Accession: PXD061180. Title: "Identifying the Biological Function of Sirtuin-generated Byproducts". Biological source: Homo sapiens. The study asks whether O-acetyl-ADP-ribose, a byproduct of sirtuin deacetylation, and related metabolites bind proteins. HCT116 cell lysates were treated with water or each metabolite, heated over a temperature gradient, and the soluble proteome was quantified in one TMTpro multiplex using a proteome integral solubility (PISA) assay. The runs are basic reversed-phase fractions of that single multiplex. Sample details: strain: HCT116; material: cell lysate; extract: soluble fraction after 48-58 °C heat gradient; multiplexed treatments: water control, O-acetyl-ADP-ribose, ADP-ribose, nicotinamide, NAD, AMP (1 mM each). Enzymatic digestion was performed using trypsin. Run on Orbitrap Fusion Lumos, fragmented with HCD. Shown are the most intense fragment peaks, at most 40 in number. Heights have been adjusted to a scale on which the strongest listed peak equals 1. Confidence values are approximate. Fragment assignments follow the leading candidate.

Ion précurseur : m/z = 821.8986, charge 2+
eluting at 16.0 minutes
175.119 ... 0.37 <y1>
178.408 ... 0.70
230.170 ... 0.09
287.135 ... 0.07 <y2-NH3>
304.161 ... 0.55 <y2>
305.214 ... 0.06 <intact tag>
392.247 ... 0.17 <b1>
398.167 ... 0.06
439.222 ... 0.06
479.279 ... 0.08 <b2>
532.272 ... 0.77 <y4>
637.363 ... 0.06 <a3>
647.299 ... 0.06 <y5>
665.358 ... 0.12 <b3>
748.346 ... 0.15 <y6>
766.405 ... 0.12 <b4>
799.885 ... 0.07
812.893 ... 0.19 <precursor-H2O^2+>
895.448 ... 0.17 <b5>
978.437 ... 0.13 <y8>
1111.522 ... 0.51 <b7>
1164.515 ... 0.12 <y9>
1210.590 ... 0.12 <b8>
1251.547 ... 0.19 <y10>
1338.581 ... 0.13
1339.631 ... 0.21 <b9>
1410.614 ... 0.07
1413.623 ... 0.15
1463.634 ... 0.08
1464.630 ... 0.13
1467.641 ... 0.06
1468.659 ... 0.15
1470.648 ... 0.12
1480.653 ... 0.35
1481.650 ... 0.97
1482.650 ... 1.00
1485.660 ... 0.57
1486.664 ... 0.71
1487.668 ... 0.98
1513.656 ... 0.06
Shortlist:
  [+304.2071]-SSWTETDVEER [very high, 99%]
Modifications: a TMTpro tag on the N-terminus
Calculated mass: 1641.7807 Da
Precursor error: +1.2 ppm
Bond coverage: 10 of 10
Observed mass: 1641.783 Da
Specificity: one end was not made by the enzyme